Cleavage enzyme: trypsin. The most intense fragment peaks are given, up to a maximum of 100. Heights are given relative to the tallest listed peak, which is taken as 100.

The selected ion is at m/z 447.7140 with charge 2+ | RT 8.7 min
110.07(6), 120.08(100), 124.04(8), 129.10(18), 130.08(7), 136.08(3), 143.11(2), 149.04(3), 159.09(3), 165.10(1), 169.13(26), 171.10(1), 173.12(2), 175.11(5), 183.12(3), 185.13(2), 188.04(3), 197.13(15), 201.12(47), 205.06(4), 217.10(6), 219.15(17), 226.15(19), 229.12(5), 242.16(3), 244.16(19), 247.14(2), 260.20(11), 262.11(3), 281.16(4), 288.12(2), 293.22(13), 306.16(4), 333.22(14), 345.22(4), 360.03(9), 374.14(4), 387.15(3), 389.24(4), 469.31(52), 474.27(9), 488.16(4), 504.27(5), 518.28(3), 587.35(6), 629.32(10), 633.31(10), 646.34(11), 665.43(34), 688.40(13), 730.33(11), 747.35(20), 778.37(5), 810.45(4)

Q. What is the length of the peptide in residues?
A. Length: 7 residues.

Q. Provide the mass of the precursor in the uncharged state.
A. Multiplying (m/z − 1.00728) by 2 gives a neutral mass of 893.413 Da.

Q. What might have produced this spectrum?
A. FNEDELK
Match confidence: 0.99

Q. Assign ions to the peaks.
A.
mz,ion
120.08,imm F
260.20,y2
374.14,b3-NH3
389.24,y3
488.16,internal NEDE
504.27,y4
633.31,y5
730.33,y6-NH3
747.35,y6